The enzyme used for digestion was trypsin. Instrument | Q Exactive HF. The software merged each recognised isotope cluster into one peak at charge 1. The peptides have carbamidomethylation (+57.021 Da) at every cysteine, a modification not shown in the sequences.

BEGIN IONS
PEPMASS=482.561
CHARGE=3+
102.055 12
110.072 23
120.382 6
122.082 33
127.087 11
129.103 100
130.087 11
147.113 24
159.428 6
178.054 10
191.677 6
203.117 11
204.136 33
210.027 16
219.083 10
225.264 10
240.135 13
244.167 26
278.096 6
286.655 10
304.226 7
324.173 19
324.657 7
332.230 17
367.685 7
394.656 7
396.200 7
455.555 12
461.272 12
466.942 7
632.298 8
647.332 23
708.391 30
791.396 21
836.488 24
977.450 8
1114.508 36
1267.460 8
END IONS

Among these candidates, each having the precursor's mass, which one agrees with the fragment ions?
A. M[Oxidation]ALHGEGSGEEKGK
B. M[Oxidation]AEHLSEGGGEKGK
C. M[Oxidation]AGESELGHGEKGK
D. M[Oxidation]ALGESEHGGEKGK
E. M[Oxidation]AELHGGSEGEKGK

A - M[Oxidation]ALHGEGSGEEKGK. Looking at matched b and y ions, we get 12 for A, 5 for B, 5 for C, 6 for D and 10 for E.

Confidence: confident
Marked peaks:
mz,ion
102.06,imm. E
110.07,imm. H
129.10,y1-H2O
130.09,y1-NH3
147.11,y1
204.14,y2
219.08,b2
286.66,y5-H2O^2
324.17,y6^2
332.23,y3
367.69,y7^2
396.20,y8^2
461.27,y4
647.33,y6
791.40,y8
977.45,y10
1114.51,y11